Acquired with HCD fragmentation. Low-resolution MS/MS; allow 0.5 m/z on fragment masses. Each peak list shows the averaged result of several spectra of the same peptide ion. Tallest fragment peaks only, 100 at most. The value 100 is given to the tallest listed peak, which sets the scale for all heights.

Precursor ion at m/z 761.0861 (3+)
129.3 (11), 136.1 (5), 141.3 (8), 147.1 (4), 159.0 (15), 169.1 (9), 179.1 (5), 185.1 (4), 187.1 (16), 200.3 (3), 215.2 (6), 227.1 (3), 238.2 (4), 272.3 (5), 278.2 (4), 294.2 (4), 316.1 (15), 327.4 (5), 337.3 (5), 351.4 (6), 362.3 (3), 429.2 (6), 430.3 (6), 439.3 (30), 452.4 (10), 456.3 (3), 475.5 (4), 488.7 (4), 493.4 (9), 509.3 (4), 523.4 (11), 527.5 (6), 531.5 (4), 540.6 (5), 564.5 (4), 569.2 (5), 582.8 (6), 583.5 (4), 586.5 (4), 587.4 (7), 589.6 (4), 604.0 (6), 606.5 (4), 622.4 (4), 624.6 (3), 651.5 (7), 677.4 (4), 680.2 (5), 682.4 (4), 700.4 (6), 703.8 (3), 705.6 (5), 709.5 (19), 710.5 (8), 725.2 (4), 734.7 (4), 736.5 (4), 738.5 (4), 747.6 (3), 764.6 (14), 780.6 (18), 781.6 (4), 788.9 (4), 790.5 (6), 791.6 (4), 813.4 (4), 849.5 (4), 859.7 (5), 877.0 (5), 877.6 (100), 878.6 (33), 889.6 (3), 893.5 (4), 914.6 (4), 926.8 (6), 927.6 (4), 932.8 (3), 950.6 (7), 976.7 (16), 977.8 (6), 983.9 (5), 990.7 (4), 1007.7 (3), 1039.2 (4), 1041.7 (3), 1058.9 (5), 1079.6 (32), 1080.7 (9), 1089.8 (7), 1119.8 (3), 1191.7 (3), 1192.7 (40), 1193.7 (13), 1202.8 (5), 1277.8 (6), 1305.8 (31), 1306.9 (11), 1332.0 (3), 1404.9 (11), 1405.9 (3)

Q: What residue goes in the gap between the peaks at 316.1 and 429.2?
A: The match is leucine or isoleucine (L/I): gap 113.1, residue mass 113.1.

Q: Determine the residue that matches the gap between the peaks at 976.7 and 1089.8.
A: Peak-to-peak difference 113.1; matches leucine or isoleucine (L/I), residue mass 113.1.

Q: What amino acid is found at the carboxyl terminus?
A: Lysine [K].

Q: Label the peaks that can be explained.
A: y9 = 877.6; b11 = 1192.7; y9 13C = 878.6; b10 = 1079.6; b12 = 1305.8; y9^2 = 439.3; y7 = 709.5; y8 = 780.6; b2 = 187.1; y10 = 976.7; b3 = 316.1; a2 or b3^2 = 159.0; b11 13C = 1193.7; y5 = 523.4; b12 13C = 1306.9; y1-18 = 129.3; b13 = 1404.9; y4 = 452.4; b2-18 = 169.1; b10 13C = 1080.7; y7 13C = 710.5; b9 = 950.6; y11 = 1089.8; b6 = 587.4; y10 13C = 977.8; b7 = 700.4; y3 = 351.4; b4 = 429.2; y12 = 1202.8; y6 = 622.4; b8 = 813.4; y2 = 294.2; y8 13C = 781.6; y1 = 147.1; y13 = 1332.0; b13 13C = 1405.9

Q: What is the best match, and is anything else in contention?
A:
1. DAELSAILHELLVPASVATGFK | almost certain

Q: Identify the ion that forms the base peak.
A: m/z 877.6: y9, the last 9 residues (PASVATGFK), charge 1+.